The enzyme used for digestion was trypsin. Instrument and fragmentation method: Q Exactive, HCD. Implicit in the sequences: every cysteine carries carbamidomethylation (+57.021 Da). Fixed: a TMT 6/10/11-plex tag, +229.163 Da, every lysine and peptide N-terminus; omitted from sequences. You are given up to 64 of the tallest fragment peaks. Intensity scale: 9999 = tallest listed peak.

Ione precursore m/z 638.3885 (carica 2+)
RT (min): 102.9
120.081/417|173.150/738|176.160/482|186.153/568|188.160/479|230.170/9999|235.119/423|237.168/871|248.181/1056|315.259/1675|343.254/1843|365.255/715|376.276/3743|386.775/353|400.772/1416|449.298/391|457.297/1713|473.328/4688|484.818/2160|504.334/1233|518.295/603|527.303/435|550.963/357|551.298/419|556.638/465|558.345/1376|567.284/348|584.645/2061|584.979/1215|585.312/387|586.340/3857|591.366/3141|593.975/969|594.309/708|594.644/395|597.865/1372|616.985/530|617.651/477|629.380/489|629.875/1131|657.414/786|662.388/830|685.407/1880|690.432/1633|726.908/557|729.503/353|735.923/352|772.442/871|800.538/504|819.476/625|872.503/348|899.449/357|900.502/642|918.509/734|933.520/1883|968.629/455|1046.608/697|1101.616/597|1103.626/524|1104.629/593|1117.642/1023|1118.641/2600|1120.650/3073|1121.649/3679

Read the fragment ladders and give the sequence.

A neutral mass of 1274.762 Da follows from the precursor at m/z 638.3885 with charge 2+.

We read the y series from the C-terminus, starting from water plus a proton (19.018):
y1 376.276: +357.258 = K(+229.16)
y2 504.334: +128.058 = Q
y3 591.366: +87.032 = S
y4 690.432: +99.066 = V
y5 819.476: +129.044 = E
y6 933.520: +114.044 = N
What is left from the last y ion to MH+: 342.25 = L/I with the terminal +229.16

From a start of one proton (1.007), the b ions read from the N-terminal end:
b1 343.254: +342.247 = L/I with the terminal +229.16
b2 457.297: +114.043 = N
b3 586.340: +129.043 = E
b4 685.407: +99.067 = V
b5 772.442: +87.035 = S
b6 900.502: +128.060 = Q
Remainder from the last b ion to MH+ minus water: 357.26 = K(+229.16)

With a calculated mass of 1274.760 Da, LNEVSQK is the matched peptide. These steps cannot tell L from I.

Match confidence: 99%
Ions assigned: 230.170 = cleaved tag, 315.259 = a(1), 343.254 = b(1), 376.276 = y(1), 457.297 = b(2), 504.334 = y(2), 558.345 = a(3), 586.340 = b(3), 591.366 = y(3), 629.380 = p-H2O 2+, 629.875 = p-NH3 2+, 657.414 = a(4), 685.407 = b(4), 690.432 = y(4), 772.442 = b(5), 819.476 = y(5), 872.503 = a(6), 900.502 = b(6), 933.520 = y(6)